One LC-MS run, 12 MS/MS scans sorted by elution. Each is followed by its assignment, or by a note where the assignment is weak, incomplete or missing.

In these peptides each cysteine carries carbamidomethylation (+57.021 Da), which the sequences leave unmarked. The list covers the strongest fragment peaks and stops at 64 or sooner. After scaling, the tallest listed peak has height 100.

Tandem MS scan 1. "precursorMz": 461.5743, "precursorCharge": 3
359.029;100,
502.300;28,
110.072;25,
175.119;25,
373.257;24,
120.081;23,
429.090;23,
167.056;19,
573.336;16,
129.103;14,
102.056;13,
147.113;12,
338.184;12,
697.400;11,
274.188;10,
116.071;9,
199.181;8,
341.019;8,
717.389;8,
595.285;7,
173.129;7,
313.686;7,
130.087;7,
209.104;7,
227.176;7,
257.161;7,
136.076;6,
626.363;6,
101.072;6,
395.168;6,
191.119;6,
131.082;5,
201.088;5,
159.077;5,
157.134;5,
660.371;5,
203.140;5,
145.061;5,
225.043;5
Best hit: TVHAGEAGSAEVVR
Estimated confidence: 99%
Alternatives: none found
PTMs: none
Chemical formula: C57H95N19O21
Calculated mass: 1381.6950 Da
Taxon: Equus caballus
Ion assignments: y1 +R at 175.119; y2 +V at 274.188; y3 +V at 373.257; y4 +E at 502.300; y5 +A at 573.336; y6 +S at 660.371; y7 +G at 717.389; b3 +TVH at 338.184; b6 +AGE at 595.285; y2-NH3 at 257.161; a2 at 173.129; internal-HAGE at 395.168; imm. E at 102.056; imm. H at 110.072

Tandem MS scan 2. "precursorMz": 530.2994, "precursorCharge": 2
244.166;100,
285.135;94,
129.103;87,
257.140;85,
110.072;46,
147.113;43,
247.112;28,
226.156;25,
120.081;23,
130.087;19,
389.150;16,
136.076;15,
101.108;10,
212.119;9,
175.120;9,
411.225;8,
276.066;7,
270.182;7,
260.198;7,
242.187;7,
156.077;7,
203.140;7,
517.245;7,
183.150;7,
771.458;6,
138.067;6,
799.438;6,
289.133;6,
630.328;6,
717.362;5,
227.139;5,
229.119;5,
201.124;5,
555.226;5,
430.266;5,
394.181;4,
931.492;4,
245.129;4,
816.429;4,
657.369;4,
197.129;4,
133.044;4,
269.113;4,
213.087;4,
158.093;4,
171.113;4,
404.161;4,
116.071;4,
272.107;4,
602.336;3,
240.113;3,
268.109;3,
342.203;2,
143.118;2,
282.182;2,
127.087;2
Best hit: KCDLISVPK
Estimated confidence: 99%
Alternatives: none found
PTMs: only the fixed ones
Chemical formula: C46H82N12O14S
Calculated mass: 1058.5794 Da
Taxon: Equus caballus
Ion assignments: y1 +K at 147.113; y2 +P at 244.166; y4 +SV at 430.266; y7 +DLI at 771.458; y8 +C at 931.492; b2 +KC at 289.133; b3 +D at 404.161; b4 +L at 517.245; b5 +I at 630.328; b6 +S at 717.362; b7 +V at 816.429; y1-H2O at 129.103; y1-NH3 at 130.087; y2-H2O at 226.156; y2-NH3 at 227.139; b2-NH3 at 272.107; a1 at 101.108; a5 at 602.336; internal-DLI at 342.203; internal-CDL at 389.150; imm. C(cam) at 133.044

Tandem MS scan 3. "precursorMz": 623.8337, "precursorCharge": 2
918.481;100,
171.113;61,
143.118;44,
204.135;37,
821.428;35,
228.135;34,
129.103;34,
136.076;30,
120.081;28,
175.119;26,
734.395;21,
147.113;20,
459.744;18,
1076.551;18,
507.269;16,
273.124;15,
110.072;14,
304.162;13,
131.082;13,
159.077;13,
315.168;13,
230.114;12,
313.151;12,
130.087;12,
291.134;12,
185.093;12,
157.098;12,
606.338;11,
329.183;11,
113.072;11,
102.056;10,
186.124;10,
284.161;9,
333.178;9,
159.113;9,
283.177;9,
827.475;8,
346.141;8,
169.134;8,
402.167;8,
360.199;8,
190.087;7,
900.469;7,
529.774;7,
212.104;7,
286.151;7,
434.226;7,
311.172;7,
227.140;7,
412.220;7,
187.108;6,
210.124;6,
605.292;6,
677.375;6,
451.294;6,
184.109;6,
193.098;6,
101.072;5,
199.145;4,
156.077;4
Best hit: VAGTPSGAVFGQR
Estimated confidence: 99%
Alternatives: none found
PTMs: none
Chemical formula: C54H87N17O17
Calculated mass: 1245.6466 Da
Taxon: Equus caballus
Ion assignments: y1 +R at 175.119; y3 +GQ at 360.199; y4 +F at 507.269; y5 +V at 606.338; y6 +A at 677.375; y7 +G at 734.395; y8 +S at 821.428; y9 +P at 918.481; y9(2+) at 459.744; y11 +GT at 1076.551; b2 +VA at 171.113; b3 +G at 228.135; b4 +T at 329.183; y2-NH3 at 286.151; y9-H2O at 900.469; y11-H2O(2+) at 529.774; b3-H2O at 210.124; b4-H2O at 311.172; a2 at 143.118; internal-GT-CO at 131.082; internal-PS-CO at 157.098; internal-GT at 159.077; internal-PS at 185.093; internal-AGT-H2O at 212.104; internal-AGT at 230.114; internal-PSGA at 313.151; internal-SGAV at 315.168; internal-PSGAV at 412.220; imm. Q at 101.072; imm. F at 120.081

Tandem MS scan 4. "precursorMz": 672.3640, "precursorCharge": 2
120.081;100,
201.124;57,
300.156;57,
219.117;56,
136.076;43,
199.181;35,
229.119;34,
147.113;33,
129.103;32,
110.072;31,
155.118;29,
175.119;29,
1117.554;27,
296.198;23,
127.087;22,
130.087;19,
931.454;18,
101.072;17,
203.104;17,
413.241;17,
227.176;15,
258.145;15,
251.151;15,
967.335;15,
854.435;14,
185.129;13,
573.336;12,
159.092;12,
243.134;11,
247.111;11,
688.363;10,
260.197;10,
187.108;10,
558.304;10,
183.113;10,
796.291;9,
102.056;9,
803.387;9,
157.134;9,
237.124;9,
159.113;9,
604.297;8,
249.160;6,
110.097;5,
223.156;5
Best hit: ILSVQDDTSPLR
Estimated confidence: 99%
Alternatives: none found
PTMs: none
Chemical formula: C57H98N16O21
Calculated mass: 1342.7092 Da
Taxon: Equus caballus
Ion assignments: y1 +R at 175.119; y5 at 573.336; y6 +D at 688.363; y7 +D at 803.387; y8 +Q at 931.454; y10 +SV at 1117.554; b2 +IL at 227.176; b3-H2O at 296.198; b8-H2O at 854.435; a2 at 199.181; imm. Q at 101.072

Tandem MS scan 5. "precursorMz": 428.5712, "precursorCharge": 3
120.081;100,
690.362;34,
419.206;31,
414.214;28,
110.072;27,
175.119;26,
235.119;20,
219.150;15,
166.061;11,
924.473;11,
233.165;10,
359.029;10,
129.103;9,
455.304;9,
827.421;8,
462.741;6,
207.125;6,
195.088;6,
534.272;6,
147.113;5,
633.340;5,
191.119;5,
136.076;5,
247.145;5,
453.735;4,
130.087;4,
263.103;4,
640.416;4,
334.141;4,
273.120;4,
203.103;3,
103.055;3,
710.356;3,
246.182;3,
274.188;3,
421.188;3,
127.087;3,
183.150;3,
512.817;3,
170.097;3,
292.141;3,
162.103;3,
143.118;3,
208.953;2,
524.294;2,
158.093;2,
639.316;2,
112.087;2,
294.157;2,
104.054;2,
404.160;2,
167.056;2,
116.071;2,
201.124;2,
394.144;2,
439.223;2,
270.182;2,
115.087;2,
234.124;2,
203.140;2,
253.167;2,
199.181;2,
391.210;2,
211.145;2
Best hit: VFIPHGVIMDR
Estimated confidence: 99%
Alternatives: none found
PTMs: none
Chemical formula: C59H94N16O14S
Calculated mass: 1282.6856 Da
Ion assignments: y1 +R at 175.119; y3 +MD at 421.188; y4 +I at 534.272; y5 +V at 633.340; y6 +G at 690.362; y7 +H at 827.421; y7(2+) at 414.214; y8 +P at 924.473; y8(2+) at 462.741; b2 +VF at 247.145; y1-NH3 at 158.093; y2-NH3 at 273.120; y3-NH3 at 404.160; y8-H2O(2+) at 453.735; a2 at 219.150; internal-IP-CO at 183.150; internal-HG at 195.088; internal-PH-CO at 207.125; internal-IP at 211.145; internal-PH at 235.119; internal-GVI at 270.182; internal-PHG at 292.141; internal-HGV at 294.157; internal-PHGV at 391.210; imm. M at 104.054; imm. H at 110.072; imm. R-NH3 at 112.087; imm. F at 120.081

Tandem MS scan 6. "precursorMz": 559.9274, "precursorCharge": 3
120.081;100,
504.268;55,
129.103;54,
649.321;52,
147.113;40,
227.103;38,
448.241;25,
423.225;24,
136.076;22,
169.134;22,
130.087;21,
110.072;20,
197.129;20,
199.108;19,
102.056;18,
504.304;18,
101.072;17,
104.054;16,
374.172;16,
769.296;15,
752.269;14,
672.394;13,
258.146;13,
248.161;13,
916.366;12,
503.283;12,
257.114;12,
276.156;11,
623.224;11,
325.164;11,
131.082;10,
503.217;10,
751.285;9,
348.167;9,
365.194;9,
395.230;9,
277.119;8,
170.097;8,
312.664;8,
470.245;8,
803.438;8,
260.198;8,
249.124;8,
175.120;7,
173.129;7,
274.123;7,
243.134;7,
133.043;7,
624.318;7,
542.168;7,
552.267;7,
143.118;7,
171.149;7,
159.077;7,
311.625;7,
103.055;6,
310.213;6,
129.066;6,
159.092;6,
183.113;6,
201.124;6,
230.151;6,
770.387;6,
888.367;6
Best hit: QVHCDEFIPEFEK
Estimated confidence: 99%
Alternatives: none found
PTMs: only the fixed ones
Chemical formula: C75H108N18O24S
Calculated mass: 1676.7505 Da
Taxon: Equus caballus
Ion assignments: y1 +K at 147.113; y2 +E at 276.156; y3 +F at 423.225; y4 +E at 552.267; y5 +P at 649.321; y5(2+) at 325.164; b3 +QVH at 365.194; b6 +CDE at 769.296; b7 +F at 916.366; y1-H2O at 129.103; y1-NH3 at 130.087; y2-H2O at 258.146; b3-NH3 at 348.167; b5-NH3 at 623.224; b5-H2O(2+) at 311.625; b6-H2O at 751.285; b6-NH3 at 752.269; a1 at 101.072; a7 at 888.367; internal-PE-CO at 199.108; internal-PE at 227.103; internal-EF-CO at 249.124; internal-EF at 277.119; internal-PEF at 374.172; internal-PEFE at 503.217; internal-HCDE at 542.168; imm. E at 102.056; imm. H at 110.072; imm. F at 120.081; imm. C(cam) at 133.043

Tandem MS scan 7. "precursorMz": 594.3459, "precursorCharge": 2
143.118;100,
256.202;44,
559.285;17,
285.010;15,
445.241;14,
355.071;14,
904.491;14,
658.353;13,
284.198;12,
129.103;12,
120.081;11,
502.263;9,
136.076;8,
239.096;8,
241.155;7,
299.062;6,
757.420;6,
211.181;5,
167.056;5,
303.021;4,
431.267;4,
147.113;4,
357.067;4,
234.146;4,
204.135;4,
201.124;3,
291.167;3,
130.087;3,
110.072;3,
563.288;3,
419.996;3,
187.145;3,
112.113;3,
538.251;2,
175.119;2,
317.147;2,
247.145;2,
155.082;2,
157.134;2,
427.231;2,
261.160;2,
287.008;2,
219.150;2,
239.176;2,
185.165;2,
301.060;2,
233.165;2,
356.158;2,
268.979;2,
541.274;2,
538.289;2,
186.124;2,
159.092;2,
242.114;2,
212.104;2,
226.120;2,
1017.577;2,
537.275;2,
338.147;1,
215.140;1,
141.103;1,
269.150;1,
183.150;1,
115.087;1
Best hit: K[Acetyl]LFVREPEK
Estimated confidence: 55%
Alternatives: [Acetyl]-KLFVREPEK (prob. 40%)
Ion assignments (top candidate): y1 +K at 147.113; y5 at 658.353; y6 +V at 757.420; y7 +F at 904.491; y8 +L at 1017.577; b2 +K[Acetyl]L at 284.198; b3 +F at 431.267; y1-H2O at 129.103; y1-NH3 at 130.087; a1 at 143.118; a2 at 256.202; internal-FV-CO at 219.150; internal-LF-CO at 233.165; internal-FV at 247.145; internal-LF at 261.160; imm. F at 120.081

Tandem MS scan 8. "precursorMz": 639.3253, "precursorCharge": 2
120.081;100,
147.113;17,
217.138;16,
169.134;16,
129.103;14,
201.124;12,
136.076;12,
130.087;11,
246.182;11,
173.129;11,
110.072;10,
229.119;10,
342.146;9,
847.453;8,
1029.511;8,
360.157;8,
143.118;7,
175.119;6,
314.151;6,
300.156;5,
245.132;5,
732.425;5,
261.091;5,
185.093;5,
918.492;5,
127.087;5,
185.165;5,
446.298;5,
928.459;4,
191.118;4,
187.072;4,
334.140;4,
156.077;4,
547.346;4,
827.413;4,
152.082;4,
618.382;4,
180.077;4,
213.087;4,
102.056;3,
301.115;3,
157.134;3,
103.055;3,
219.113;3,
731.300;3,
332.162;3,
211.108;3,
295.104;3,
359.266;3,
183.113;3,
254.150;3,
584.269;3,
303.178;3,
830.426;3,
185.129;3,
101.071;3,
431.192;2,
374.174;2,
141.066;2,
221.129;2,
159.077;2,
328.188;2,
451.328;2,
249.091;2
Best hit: [Gln->pyro-Glu]-QTFADNATSIVK
Estimated confidence: 99%
Alternatives: none found
PTMs: cyclisation to pyroglutamate on the N-terminus
Chemical formula: C56H88N14O20
Calculated mass: 1276.6299 Da
Taxon: Equus caballus
Ion assignments: y1 +K at 147.113; y2 +V at 246.182; y3 +I at 359.266; y4 +S at 446.298; y5 +T at 547.346; y6 +A at 618.382; y7 +N at 732.425; y8 +D at 847.453; y9 +A at 918.492; b2 +[Gln->pyro-Glu]-QT at 213.087; b3 +F at 360.157; b4 +A at 431.192; b7 +DNA at 731.300; y1-H2O at 129.103; y1-NH3 at 130.087; y8-NH3 at 830.426; b3-H2O at 342.146; a2 at 185.093; a3 at 332.162; internal-AD-CO at 159.077; internal-SI-CO at 173.129; internal-SI-H2O at 183.113; internal-AD at 187.072; internal-FA-CO at 191.118; internal-SI at 201.124; internal-FA at 219.113; internal-ADN at 301.115; internal-FAD at 334.140; imm. Q at 101.071; imm. F at 120.081

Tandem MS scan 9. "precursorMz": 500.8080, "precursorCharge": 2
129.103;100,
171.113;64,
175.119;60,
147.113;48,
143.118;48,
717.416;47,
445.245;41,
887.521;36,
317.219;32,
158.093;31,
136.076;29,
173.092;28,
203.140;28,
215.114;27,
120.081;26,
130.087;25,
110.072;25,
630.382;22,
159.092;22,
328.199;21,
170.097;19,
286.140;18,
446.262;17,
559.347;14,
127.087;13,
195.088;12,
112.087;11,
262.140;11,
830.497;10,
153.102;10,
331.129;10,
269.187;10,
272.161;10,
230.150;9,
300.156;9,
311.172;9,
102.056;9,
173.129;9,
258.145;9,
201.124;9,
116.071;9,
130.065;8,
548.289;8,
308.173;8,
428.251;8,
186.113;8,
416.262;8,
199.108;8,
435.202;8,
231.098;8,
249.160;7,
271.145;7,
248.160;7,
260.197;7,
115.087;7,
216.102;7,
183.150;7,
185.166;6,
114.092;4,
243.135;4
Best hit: LGLSALEGLK
Estimated confidence: 99%
Alternatives: none found
PTMs: none
Chemical formula: C45H81N11O14
Calculated mass: 999.5964 Da
Ion assignments: y1 +K at 147.113; y2 +L at 260.197; y3 +G at 317.219; y4 +E at 446.262; y5 +L at 559.347; y6 +A at 630.382; y7 +S at 717.416; y8 +L at 830.497; y9 +G at 887.521; b2 +LG at 171.113; y1-H2O at 129.103; y1-NH3 at 130.087; y4-H2O at 428.251; b2-H2O at 153.102; a2 at 143.118; internal-GLS at 258.145; internal-LSA at 272.161; internal-LEG at 300.156; imm. E at 102.056

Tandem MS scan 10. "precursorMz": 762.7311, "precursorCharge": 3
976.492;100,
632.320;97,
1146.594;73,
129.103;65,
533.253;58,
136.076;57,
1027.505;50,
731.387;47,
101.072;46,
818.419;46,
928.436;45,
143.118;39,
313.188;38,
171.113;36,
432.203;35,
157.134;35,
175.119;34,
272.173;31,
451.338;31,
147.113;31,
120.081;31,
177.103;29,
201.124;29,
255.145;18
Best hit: LAQEGSEVNVIGIGTSVVTCPR
Estimated confidence: 99%
Alternatives: none found
PTMs: only the fixed ones
Chemical formula: C96H164N28O34S
Calculated mass: 2285.1685 Da
Taxon: Equus caballus
Ion assignments: y1 +R at 175.119; y2 +P at 272.173; y3 +C at 432.203; y4 +T at 533.253; y5 +V at 632.320; y6 +V at 731.387; y7 +S at 818.419; y9 +GT at 976.492; y11 +GI at 1146.594; b3 +LAQ at 313.188; b9 at 928.436; b10 +V at 1027.505; y2-NH3 at 255.145; a2 at 157.134; internal-IG-CO at 143.118; internal-IG at 171.113; internal-VT at 201.124; imm. Q at 101.072

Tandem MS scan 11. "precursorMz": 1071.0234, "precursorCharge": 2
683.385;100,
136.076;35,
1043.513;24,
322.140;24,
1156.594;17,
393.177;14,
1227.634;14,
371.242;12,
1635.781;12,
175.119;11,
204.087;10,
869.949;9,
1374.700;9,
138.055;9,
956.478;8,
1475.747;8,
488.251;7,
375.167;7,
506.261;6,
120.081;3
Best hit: SAYALCTFALSTGDPSQPVR
Estimated confidence: 99%
Alternatives: none found
PTMs: only the fixed ones
Chemical formula: C93H145N25O31S
Calculated mass: 2140.0259 Da
Taxon: Equus caballus
Ion assignments: y1 +R at 175.119; y3 +PV at 371.242; y6 +PSQ at 683.385; y9 +TGD at 956.478; y10 +S at 1043.513; y11 +L at 1156.594; y12 +A at 1227.634; y13 +F at 1374.700; y14 +T at 1475.747; y15 +C at 1635.781; b3 +SAY at 322.140; b4 +A at 393.177; b5 +L at 506.261; b4-H2O at 375.167; b5-H2O at 488.251; imm. F at 120.081; imm. Y at 136.076

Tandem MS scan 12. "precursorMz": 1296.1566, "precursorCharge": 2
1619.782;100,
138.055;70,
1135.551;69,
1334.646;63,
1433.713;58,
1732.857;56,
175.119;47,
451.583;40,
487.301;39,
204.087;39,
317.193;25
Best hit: AVSSAMAQLLGEVAQGNENYAGIAAR
Estimated confidence: 90%
Alternatives: none found
PTMs: none
Chemical formula: C109H179N33O38S
Calculated mass: 2590.2809 Da
Taxon: Equus caballus
Ion assignments: y1 +R at 175.119; y3 +AA at 317.193; y5 +GI at 487.301; y11 at 1135.551; y13 +AQ at 1334.646; y14 +V at 1433.713; y16 +GE at 1619.782; y17 +L at 1732.857

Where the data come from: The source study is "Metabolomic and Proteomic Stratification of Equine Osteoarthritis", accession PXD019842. The sample was obtained from Equus caballus. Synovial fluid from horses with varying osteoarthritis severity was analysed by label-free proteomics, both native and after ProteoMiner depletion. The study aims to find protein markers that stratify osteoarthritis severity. Experimental condition: material: synovial fluid; extract: ProteoMiner depleted. enzyme=trypsin. The mass spectrometer used for acquisition was Q Exactive.